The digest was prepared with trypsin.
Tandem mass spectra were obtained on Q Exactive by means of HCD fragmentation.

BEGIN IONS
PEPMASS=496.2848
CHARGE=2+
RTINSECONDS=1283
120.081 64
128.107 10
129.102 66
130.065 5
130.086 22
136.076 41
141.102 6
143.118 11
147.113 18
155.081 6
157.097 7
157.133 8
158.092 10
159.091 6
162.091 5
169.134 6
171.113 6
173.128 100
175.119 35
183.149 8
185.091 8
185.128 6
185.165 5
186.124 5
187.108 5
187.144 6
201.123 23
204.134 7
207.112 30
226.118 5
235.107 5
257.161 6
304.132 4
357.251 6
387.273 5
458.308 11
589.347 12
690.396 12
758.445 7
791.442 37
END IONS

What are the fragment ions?
175.119 = y1 +R, 387.273 = y3 +IV, 458.308 = y4 +A, 589.347 = y5 +M, 690.396 = y6 +T, 791.442 = y7 +T, 201.123 = b2 +SI, 158.092 = y1-17, 257.161 = y2-17, 173.128 = a2, 304.132 = internal TMA

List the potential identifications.
1. SITTMAIVR [very strong, 99%]

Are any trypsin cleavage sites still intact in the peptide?
None were missed.

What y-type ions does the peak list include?
y1, y3, y4, y5, y6 and y7.

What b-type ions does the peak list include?
b2.

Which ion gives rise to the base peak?
At m/z 173.128 the ion is a2, which denotes the first 2 residues (SI), charge 1+, minus CO.